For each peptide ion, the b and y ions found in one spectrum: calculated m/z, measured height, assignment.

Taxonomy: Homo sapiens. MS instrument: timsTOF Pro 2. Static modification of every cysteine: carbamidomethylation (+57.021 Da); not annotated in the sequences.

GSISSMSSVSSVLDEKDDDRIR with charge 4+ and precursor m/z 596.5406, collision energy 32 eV
258.145 : 0.63 (b3)
288.203 : 0.28 (y2)
345.177 : 0.34 (b4)
444.304 : 0.35 (y3)
523.765 : 0.59 (y8++)
559.331 : 0.44 (y4)
563.249 : 0.51 (b6)
581.278 : 0.49 (y9++)
674.358 : 0.44 (y5)
687.355 : 0.62 (y11++)
730.871 : 0.64 (y12++)
737.313 : 0.32 (b8)
774.387 : 1.00 (y13++)
789.385 : 0.34 (y6)
823.921 : 0.57 (y14++)
867.437 : 0.29 (y15++)
910.953 : 0.51 (y16++)
976.473 : 0.42 (y17++)
1010.446 : 0.29 (b11)
1019.989 : 0.49 (y18++)
1063.505 : 0.37 (y19++)
1161.549 : 0.04 (y9)
1274.634 : 0.41 (y10)

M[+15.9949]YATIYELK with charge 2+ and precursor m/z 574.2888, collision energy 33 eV
260.197 : 0.42 (y2)
311.106 : 0.51 (b2)
382.143 : 0.83 (b3)
389.239 : 0.26 (y3)
483.191 : 0.21 (b4)
552.303 : 0.65 (y4)
596.275 : 0.38 (b5)
665.387 : 0.32 (y5)
766.435 : 0.21 (y6)
837.472 : 1.00 (y7)
888.381 : 0.42 (b7)
1000.535 : 0.21 (y8)
1001.465 : 0.03 (b8)

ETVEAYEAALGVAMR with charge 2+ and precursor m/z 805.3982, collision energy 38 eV
231.098 : 0.49 (b2)
306.159 : 1.00 (y2)
377.197 : 0.67 (y3)
459.209 : 0.23 (b4)
530.246 : 0.46 (b5)
533.286 : 0.52 (y5)
646.370 : 0.30 (y6)
693.309 : 0.43 (b6)
717.408 : 0.49 (y7)
788.445 : 0.73 (y8)
822.352 : 0.30 (b7)
893.389 : 0.38 (b8)
917.487 : 0.40 (y9)
1080.551 : 0.87 (y10)
1134.531 : 0.38 (b11)
1151.588 : 0.40 (y11)
1280.630 : 0.47 (y12)

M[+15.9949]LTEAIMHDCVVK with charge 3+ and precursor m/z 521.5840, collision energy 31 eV
246.181 : 0.49 (y2)
345.250 : 0.66 (y3)
362.174 : 0.45 (b3)
444.707 : 0.53 (y7++)
501.249 : 1.00 (y8++)
505.280 : 0.36 (y4)
529.736 : 0.60 (b9++)
536.768 : 0.48 (y9++)
562.254 : 0.24 (b5)
601.289 : 0.43 (y10++)
620.307 : 0.40 (y5)
651.813 : 0.99 (y11++)
675.338 : 0.21 (b6)
708.355 : 0.66 (y12++)
757.366 : 0.39 (y6)
806.379 : 0.28 (b7)
888.407 : 0.42 (y7)
1001.491 : 0.31 (y8)
1072.528 : 0.19 (y9)

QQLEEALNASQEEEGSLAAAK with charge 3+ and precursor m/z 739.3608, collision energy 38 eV
289.187 : 1.00 (y3)
360.224 : 0.65 (y4)
370.208 : 0.65 (b3)
473.308 : 0.50 (y5)
499.251 : 0.73 (b4)
560.340 : 0.26 (y6)
610.294 : 0.56 (y12++)
617.362 : 0.91 (y7)
628.294 : 0.32 (b5)
699.331 : 0.73 (b6)
746.404 : 0.36 (y8)
812.415 : 0.66 (b7)
875.447 : 0.24 (y9)
926.458 : 0.37 (b8)
980.479 : 0.45 (y19++)
997.495 : 0.48 (b9)
1004.490 : 0.52 (y10)
1084.527 : 0.37 (b10)
1132.548 : 0.09 (y11)

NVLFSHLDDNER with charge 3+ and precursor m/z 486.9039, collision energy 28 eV
327.203 : 0.38 (b3)
418.204 : 0.23 (y3)
449.704 : 1.00 (y7++)
493.220 : 0.50 (y8++)
521.254 : 0.13 (b9++)
533.231 : 0.35 (y4)
566.755 : 0.80 (y9++)
623.297 : 0.48 (y10++)
648.258 : 0.36 (y5)
761.342 : 0.49 (y6)
898.401 : 0.54 (y7)
985.433 : 0.27 (y8)

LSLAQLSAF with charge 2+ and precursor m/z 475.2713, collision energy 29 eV
314.207 : 0.58 (b3)
324.155 : 0.58 (y3)
385.245 : 0.66 (b4)
437.239 : 1.00 (y4)
513.303 : 0.27 (b5)
565.298 : 0.50 (y5)
626.387 : 0.75 (b6)
636.335 : 0.35 (y6)
713.419 : 0.45 (b7)
784.456 : 0.61 (b8)

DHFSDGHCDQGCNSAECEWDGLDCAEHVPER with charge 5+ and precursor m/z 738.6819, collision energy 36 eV
401.214 : 0.60 (y3)
602.221 : 0.32 (b5)
637.342 : 0.59 (y5)
641.796 : 0.93 (y11++)
699.309 : 0.58 (y12++)
708.738 : 0.81 (b12++)
766.384 : 0.86 (y6)
796.301 : 0.46 (b7)
809.276 : 1.00 (b14++)
989.331 : 0.65 (b17++)
1053.852 : 0.70 (b18++)

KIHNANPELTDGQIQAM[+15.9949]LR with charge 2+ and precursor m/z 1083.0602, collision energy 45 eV
379.245 : 0.55 (b3)
493.288 : 1.00 (b4)
678.368 : 0.88 (b6)
932.498 : 0.05 (y8)
1261.657 : 0.79 (y11)
1672.832 : 0.36 (y15)

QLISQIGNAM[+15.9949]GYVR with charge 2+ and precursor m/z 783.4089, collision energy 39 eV
355.234 : 0.81 (b3)
494.272 : 1.00 (y4)
712.345 : 0.69 (y6)
826.388 : 0.87 (y7)
854.473 : 0.61 (b8)
883.409 : 0.56 (y8)
996.493 : 0.61 (y9)
1211.584 : 0.08 (y11)

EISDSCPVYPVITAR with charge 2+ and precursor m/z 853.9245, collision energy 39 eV
243.134 : 0.30 (b2)
347.204 : 0.46 (y3)
445.193 : 0.49 (b4)
460.288 : 0.47 (y4)
656.409 : 1.00 (y6)
692.256 : 0.44 (b6)
819.472 : 0.39 (y7)
888.377 : 0.40 (b8)
1015.594 : 0.64 (y9)
1051.440 : 0.34 (b9)
1148.493 : 0.18 (b10)
1377.683 : 0.22 (y12)

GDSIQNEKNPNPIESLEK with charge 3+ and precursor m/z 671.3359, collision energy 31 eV
408.229 : 0.05 (y7++)
513.777 : 1.00 (y9++)
605.314 : 0.71 (y5)
718.398 : 0.67 (y6)
744.316 : 0.19 (b7)
756.389 : 0.90 (y13++)
815.451 : 0.49 (y7)
820.418 : 0.15 (y14++)
920.476 : 0.65 (y16++)
986.454 : 0.11 (b9)
1026.547 : 0.62 (y9)